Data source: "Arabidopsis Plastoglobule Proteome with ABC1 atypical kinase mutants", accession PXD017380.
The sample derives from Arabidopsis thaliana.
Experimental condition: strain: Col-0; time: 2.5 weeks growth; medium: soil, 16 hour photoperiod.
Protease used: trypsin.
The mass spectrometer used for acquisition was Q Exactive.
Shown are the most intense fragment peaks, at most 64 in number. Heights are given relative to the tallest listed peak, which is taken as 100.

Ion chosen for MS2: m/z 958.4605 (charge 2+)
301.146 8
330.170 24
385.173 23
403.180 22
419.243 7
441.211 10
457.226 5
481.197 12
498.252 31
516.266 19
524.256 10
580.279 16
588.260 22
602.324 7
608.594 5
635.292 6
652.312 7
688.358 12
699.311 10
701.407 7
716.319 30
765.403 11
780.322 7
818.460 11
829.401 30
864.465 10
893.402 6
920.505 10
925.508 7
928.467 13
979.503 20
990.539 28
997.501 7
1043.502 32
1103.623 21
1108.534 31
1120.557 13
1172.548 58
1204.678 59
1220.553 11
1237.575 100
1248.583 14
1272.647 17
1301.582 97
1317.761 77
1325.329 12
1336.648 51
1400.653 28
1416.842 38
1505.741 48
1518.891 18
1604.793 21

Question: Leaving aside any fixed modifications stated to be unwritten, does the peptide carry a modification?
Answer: Yes, the peptide carries oxidation on M13 and oxidation on M15.

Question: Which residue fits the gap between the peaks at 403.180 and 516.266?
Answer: gap=113.086; residue=leucine or isoleucine (L/I); residue mass=113.084

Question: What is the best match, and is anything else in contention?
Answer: SVSELVEEDVLQM[Oxidation]FM[Oxidation]K [very strong, 99%]

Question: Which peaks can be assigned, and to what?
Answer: 330.170: internal SEL; 385.173: b4-H2O; 403.180: b4; 441.211: y3; 498.252: b5-H2O; 516.266: b5; 524.256: y4-CH4SO; 588.260: y4; 652.312: y5-CH4SO; 716.319: y5; 765.403: y6-CH4SO; 829.401: y6; 864.465: y7-CH4SO; 928.467: y7; 979.503: y8-CH4SO; 1043.502: y8; 1172.548: y9; 1301.582: y10; 1336.648: y11-CH4SO; 1400.653: y11; 1604.793: b14-H2O